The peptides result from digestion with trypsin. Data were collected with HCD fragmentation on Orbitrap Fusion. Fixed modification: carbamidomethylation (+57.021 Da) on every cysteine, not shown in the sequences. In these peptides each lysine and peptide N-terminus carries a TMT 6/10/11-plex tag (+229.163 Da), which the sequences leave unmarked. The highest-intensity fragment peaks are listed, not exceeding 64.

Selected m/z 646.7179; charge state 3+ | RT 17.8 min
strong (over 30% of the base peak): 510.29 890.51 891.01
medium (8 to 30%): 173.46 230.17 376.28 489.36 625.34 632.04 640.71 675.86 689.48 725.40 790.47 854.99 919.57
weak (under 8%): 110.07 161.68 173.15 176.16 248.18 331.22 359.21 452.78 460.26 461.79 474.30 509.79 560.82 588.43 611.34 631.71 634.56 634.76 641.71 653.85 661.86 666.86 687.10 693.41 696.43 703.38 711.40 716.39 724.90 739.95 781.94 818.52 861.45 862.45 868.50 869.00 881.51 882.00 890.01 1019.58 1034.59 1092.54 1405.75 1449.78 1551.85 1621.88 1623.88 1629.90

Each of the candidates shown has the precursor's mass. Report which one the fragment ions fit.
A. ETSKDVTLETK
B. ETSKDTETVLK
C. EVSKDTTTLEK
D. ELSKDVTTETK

B
Tally of matched b and y ions: 12 for A, 21 for B, 4 for C and 4 for D.

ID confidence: secure
Explained peaks:
  376.28 y1
  489.36 y2
  588.43 y3
  689.48 y4
  818.52 y5
  919.57 y6
  1034.59 y7
  696.43 y8(2+)
  739.95 y9(2+)
  790.47 y10(2+)
  359.21 b1
  460.26 b2
  452.78 b4(2+)
  1019.58 b5
  510.29 b5(2+)
  560.82 b6(2+)
  625.34 b7(2+)
  675.86 b8(2+)
  1449.78 b9
  725.40 b9(2+)
  781.94 b10(2+)
  666.86 b8-H2O(2+)
  716.39 b9-H2O(2+)
  331.22 a1
  640.71 precursor-H2O(3+)
  703.38 int. KDTE
  230.17 cleaved tag